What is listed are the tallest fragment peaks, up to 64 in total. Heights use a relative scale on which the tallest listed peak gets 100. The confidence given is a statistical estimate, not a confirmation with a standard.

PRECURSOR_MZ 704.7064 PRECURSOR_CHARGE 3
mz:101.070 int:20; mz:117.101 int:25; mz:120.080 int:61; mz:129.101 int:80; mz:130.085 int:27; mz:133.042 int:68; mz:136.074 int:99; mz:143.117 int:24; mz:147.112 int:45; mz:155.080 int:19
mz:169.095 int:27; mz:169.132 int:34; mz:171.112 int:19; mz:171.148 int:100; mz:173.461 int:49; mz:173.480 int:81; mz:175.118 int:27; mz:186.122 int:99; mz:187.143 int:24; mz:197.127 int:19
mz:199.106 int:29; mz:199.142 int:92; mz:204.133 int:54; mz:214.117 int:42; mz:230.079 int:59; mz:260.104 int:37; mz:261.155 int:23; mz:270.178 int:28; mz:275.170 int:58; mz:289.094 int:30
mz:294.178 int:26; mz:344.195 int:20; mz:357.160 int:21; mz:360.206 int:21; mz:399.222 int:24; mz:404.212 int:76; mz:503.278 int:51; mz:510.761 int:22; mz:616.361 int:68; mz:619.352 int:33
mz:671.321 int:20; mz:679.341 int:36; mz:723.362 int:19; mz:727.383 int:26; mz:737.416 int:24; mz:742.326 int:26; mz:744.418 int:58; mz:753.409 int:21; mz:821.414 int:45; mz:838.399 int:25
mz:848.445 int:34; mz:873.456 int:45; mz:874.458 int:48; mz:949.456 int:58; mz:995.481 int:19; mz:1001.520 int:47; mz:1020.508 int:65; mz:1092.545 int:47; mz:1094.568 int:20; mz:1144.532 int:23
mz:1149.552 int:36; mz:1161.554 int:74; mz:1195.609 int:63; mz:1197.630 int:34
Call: VVAPTISSPVC(cam)QEQLVEAGK
Estimated confidence: 99%
Other possibilities: none close
Molecular formula: C91H154N24O31S | Error: +1.9 ppm | Intensity explained: 46% | Bonds covered: 13 of 19 | Species: Labeo rohita
Fragment ions:
imm. Q: 101.070
y1-H2O: 129.101
y1-NH3: 130.085
imm. C(cam): 133.042
y1: 147.112
a2: 171.148
y2-H2O: 186.122
b2: 199.142
y2: 204.133
b3: 270.178
y3: 275.170
int(PTIS): 399.222
y4: 404.212
y5: 503.278
y6: 616.361
y12++: 679.341
b8-H2O: 737.416
y7: 744.418
y8: 873.456
y8 isotope: 874.458
y9: 1001.520
y10: 1161.554

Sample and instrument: Source organism: Labeo rohita. The digestion used trypsin. Measured on Orbitrap Fusion (HCD).